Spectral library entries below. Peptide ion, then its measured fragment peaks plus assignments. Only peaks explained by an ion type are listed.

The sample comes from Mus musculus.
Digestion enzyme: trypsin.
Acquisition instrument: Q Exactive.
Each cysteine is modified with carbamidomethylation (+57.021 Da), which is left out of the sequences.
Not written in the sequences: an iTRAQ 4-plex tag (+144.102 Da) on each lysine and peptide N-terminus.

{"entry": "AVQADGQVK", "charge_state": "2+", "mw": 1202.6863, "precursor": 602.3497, "peak_list": [[145.11,27.4,"tag ion"],[188.15,8.5,"a1"],[216.15,21.2,"b1"],[287.22,4.8,"a2"],[291.21,100.0,"y1"],[315.21,10.6,"b2"],[390.28,16.0,"y2"],[415.28,3.3,"a3"],[443.27,12.2,"b3"],[501.32,3.7,"y3-NH3"],[514.31,3.6,"b4"],[558.34,13.1,"y4-NH3"],[575.36,20.0,"y4"],[629.34,5.4,"b5"],[690.39,6.6,"y5"],[761.43,8.1,"y6"],[872.46,5.0,"y7-NH3"],[889.49,4.0,"y7"],[988.56,3.7,"y8"]]}
Est. probability: 99%

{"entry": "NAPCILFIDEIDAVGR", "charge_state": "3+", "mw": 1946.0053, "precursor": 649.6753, "peak_list": [[120.08,100.0,"imm F"],[133.04,18.2,"imm C(cam)"],[145.11,48.5,"tag ion"],[158.09,11.3,"y1-NH3"],[175.12,36.5,"y1"],[232.14,16.9,"y2"],[245.08,14.7,"internal-DE"],[330.19,33.7,"b2"],[402.25,69.0,"y4"],[517.27,40.0,"y5"],[587.27,69.0,"b4"],[630.36,27.5,"y6"],[672.36,27.3,"y12-NH3 2+"],[700.36,86.9,"b5"],[759.40,33.2,"y7"],[813.44,61.3,"b6"],[874.43,71.0,"y8"],[960.51,17.9,"b7"],[987.51,35.7,"y9"],[1134.58,29.2,"y10"]]}
Est. probability: 99%